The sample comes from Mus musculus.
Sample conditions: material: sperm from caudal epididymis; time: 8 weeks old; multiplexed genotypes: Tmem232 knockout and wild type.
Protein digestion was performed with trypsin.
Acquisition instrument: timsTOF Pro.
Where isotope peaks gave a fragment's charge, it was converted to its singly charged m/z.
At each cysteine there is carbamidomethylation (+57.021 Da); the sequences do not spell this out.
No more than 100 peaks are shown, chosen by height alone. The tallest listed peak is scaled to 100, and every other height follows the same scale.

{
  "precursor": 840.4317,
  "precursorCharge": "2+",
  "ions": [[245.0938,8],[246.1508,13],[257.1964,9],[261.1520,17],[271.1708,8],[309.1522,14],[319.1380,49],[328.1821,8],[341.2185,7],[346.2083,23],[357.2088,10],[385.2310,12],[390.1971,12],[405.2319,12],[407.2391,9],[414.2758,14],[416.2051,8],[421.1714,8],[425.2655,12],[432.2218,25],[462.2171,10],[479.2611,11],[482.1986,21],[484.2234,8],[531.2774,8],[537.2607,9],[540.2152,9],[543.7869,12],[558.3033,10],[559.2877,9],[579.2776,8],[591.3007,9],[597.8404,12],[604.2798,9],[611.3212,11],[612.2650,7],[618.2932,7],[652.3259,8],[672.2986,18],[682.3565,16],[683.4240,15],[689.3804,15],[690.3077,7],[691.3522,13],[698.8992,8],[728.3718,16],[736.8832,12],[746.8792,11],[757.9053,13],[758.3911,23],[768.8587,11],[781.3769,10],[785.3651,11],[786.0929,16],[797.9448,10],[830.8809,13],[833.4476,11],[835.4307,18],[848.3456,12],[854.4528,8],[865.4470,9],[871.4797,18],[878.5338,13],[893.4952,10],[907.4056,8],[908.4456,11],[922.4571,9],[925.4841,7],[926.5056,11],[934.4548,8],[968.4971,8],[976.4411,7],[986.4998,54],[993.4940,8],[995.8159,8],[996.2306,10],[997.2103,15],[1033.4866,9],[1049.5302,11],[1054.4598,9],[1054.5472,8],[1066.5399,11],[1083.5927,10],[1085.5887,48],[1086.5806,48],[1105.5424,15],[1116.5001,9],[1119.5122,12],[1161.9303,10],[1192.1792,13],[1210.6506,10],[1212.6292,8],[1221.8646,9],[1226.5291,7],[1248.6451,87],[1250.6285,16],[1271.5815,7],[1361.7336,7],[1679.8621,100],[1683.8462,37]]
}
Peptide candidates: {"GNFIYVDIFEGHLR": "very high, 99%"}
Modified residues: none
Explained intensity: 25%
Bonds covered: 8 of 13
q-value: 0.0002
Source protein: Chondroitin sulfate proteoglycan 4 (Cspg4, Q8VHY0)
Position in protein: 249-262
Species: Mus musculus
Observed mass: 1678.849 Da
Stretches of unproven order: G1-F3, E10-G11, H12-R14
What each peak is:
271.1708,y2-NH3
319.1380,b3
425.2655,y3
432.2218,b4
611.3212,y5
758.3911,y6
854.4528,y7-NH3
871.4797,y7
922.4571,b8
968.4971,y8-H2O
986.4998,y8
1085.5887,y9
1248.6451,y10
1361.7336,y11